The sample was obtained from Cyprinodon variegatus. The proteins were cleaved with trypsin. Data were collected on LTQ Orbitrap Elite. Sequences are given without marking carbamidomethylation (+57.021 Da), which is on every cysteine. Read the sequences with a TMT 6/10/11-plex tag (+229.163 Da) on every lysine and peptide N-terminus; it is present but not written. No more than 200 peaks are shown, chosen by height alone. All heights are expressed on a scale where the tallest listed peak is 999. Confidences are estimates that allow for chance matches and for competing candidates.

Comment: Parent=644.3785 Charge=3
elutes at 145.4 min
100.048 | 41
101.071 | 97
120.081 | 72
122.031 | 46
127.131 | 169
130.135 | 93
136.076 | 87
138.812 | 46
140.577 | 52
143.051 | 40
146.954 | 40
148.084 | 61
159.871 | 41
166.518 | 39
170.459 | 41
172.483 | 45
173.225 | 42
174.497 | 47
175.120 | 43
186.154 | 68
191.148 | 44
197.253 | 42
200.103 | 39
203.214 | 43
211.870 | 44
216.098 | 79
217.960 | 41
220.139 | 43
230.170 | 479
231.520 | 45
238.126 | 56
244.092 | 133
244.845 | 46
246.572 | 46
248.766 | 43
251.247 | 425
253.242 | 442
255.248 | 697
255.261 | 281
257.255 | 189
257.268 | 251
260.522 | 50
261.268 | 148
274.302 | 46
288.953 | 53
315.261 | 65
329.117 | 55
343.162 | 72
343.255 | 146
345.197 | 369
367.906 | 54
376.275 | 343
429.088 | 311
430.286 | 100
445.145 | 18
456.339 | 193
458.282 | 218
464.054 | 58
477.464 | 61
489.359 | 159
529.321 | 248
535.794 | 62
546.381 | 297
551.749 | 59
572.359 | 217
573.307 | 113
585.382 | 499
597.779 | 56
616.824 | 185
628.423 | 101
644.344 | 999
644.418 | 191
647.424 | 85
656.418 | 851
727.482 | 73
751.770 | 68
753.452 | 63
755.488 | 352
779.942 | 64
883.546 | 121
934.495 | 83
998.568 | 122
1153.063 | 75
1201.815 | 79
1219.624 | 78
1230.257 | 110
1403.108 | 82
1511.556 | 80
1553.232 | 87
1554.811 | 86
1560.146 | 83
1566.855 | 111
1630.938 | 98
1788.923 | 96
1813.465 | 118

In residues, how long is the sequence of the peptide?
It has 14 residues.

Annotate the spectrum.
- imm(Q), 101.071
- tag reporter, 127.131
- tag reporter, 130.135
- cleaved tag, 230.170
- a1, 315.261
- internal VQD, 343.162
- b1, 343.255
- y1, 376.275
- b2, 456.339
- y7-H2O(2+), 458.282
- y2, 489.359
- y3, 546.381
- b3, 585.382
- a4, 628.423
- y4, 647.424
- b4, 656.418
- b5, 755.488
- b6, 883.546
- b7, 998.568

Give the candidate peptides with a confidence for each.
LLEAVQDATNTGIK - 99%